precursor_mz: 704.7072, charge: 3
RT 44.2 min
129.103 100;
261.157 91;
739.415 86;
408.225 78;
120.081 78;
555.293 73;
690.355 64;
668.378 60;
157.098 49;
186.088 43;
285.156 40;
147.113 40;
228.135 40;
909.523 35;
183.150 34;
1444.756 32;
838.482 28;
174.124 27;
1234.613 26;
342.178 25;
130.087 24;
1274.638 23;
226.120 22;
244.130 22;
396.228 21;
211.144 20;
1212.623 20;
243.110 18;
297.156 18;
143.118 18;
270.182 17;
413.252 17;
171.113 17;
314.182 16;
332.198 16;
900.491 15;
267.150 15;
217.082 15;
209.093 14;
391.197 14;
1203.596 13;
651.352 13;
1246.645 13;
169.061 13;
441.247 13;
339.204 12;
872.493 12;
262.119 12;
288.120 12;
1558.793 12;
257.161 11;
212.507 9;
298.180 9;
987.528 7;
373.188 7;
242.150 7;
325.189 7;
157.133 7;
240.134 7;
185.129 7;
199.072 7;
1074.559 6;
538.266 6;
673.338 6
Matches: not identified
Measured neutral mass: 2111.100 Da

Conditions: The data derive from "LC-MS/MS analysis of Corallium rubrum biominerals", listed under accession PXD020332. Material from Corallium rubrum was analysed. The study characterises the proteins of the organic matrix of the two calcite biominerals of the Mediterranean red coral, the axial skeleton and the sclerites, to understand octocoral biomineralization and its evolution. Pooled axial skeleton and sclerite material was decalcified and split into acid-soluble and acid-insoluble organic matrix fractions, each analysed once by LC-MS/MS. Sample conditions: material: axial skeleton; extract: soluble organic matrix (acetic acid soluble); setting: aquarium-cultured colonies, 18 °C seawater. Enzyme: trypsin. What were the spectra measured on? Q Exactive HF.